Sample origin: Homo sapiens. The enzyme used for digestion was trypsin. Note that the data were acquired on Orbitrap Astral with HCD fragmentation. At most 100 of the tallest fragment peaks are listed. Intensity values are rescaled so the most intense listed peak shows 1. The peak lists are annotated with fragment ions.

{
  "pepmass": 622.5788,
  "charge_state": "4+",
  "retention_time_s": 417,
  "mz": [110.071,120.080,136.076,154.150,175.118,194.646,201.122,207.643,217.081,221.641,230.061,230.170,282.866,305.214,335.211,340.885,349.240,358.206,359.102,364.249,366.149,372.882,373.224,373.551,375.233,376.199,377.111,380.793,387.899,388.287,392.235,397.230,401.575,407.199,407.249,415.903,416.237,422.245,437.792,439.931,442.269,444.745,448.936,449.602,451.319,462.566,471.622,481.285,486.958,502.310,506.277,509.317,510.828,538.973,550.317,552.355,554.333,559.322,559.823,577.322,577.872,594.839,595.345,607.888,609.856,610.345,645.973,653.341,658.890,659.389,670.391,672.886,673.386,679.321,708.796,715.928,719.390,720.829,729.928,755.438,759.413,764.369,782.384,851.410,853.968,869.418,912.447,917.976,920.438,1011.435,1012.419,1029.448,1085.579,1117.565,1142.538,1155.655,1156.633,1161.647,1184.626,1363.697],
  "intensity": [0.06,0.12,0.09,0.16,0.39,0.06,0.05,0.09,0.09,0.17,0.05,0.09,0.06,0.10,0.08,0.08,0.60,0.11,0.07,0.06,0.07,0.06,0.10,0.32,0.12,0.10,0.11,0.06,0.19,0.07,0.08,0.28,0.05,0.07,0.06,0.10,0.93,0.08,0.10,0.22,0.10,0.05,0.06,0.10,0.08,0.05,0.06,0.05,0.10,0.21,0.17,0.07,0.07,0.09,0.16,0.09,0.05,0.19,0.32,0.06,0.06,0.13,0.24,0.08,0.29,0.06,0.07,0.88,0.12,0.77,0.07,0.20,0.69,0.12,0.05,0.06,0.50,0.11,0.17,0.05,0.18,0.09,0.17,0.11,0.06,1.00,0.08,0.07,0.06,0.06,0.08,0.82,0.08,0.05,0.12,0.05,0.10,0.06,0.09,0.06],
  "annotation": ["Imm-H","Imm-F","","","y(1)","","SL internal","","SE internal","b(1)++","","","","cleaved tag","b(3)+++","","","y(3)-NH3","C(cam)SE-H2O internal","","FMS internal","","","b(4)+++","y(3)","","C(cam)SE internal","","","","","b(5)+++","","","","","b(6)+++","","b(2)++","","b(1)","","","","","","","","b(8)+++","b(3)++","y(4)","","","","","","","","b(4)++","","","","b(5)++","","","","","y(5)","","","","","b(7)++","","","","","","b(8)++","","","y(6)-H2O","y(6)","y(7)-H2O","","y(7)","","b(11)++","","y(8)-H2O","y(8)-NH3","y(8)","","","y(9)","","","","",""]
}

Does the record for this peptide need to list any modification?
Yes, it bears a TMTpro tag on the N-terminus, a TMTpro tag on K2 and carbamidomethylation on C9.

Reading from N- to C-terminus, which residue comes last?
R (arginine).

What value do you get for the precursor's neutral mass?
In daltons, 2486.286, from (m/z − 1.00728) × 4.

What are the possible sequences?
(tmtpro)-HK(tmtpro)EDAGVIC(cam)SEFMSLR
ID confidence: 0.99

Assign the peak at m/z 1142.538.
The ion y(9) gives the peak at m/z 1142.538; it corresponds to the last 9 residues (ICSEFMSLR), charge 1+.

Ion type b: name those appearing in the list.
b1, b2, b3, b4, b5, b6, b7, b8 and b11.

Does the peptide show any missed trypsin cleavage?
The sequence shows 1: after K2.